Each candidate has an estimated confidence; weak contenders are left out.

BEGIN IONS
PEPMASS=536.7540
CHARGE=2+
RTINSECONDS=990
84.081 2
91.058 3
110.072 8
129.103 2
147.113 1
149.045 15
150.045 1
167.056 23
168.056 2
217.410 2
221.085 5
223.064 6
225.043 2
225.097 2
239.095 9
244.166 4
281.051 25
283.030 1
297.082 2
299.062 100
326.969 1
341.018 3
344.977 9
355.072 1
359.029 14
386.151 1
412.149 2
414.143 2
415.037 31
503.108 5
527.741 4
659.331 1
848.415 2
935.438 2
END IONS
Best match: HSDLEQTSR
Confidence: highly likely
Competing matches: none found
Chemical formula: C42H69N15O18
Monoisotopic mass: 1071.4945 Da
Precursor error: -1.0 ppm
Neutral mass: 1071.493 Da
Residues whose order the peaks leave open: D3-R9
Identified fragments:
m/z 110.072: imm(H)
m/z 225.097: b2
m/z 527.741: precursor-H2O++
m/z 848.415: y7
m/z 935.438: y8

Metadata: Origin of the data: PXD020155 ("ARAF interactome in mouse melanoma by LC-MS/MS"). This sample is of Mus musculus origin. Recorded for this sample: strain: NRAS-mutated mouse melanoma cells; material: cultured melanoma cells; medium: HAM F-12 with 10% fetal bovine serum; extract: anti-ARAF immunoprecipitation, on-bead tryptic digest. Digestion protease: trypsin. Instrument = Q Exactive HF-X; fragmentation = HCD.